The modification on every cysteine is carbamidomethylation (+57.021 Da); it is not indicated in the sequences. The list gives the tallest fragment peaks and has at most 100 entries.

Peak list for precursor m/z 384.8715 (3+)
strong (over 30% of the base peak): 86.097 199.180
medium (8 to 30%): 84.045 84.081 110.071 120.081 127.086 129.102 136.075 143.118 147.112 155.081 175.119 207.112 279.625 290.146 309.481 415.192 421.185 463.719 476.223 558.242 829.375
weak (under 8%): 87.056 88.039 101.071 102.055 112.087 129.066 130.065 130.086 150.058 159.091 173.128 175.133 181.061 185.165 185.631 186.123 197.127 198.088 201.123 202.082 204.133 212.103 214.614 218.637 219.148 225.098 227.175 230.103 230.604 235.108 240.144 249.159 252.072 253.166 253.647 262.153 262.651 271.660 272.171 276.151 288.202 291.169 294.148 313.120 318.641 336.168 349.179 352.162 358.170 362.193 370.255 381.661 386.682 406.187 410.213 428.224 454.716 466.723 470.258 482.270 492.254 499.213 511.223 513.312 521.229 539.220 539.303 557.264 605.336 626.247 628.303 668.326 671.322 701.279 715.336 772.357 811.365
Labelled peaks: 147.11 y1+ +K; 204.13 y2+ +G; 428.22 y4+ +HS; 214.61 y4++; 557.26 y5+ +E; 628.30 y6+ +A; 715.34 y7+ +S; 358.17 y7++; 772.36 y8+ +G; 386.68 y8++; 829.38 y9+ +G; 415.19 y9++; 463.72 y10++ +P; 309.48 y10+++; 227.18 b2+ +IL; 129.10 y1-H2O+; 130.09 y1-NH3+; 186.12 y2-H2O+; 410.21 y4-H2O+; 811.37 y9-H2O+; 406.19 y9-H2O++; 454.72 y10-H2O++; 199.18 a2+; 127.09 PG-CO internal; 155.08 PG internal; 202.08 GGS internal; 212.10 PGG internal; 225.10 HS internal; 499.21 PGGSAE internal; 84.05 E-H2O immonium; 84.08 K-NH3 immonium; 86.10 L/I immonium; 102.06 E immonium; 110.07 H immonium
Proposed sequence: ILPGGSAEHSGK
Conf.: very strong
PTMs: none
Monoisotopic mass: 1151.5935 Da
Backbone bonds with an ion: 9 of 11
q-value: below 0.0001
Protein match: Protein piccolo (Pclo, Q9QYX7)
Organism: Mus musculus
Residues the ladder does not order: H9-S10

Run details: Derived from Mus musculus. The sample: genotype: wild type. For digestion, trypsin was used. The mass spectrometer used was Q Exactive Plus, with HCD as the fragmentation method.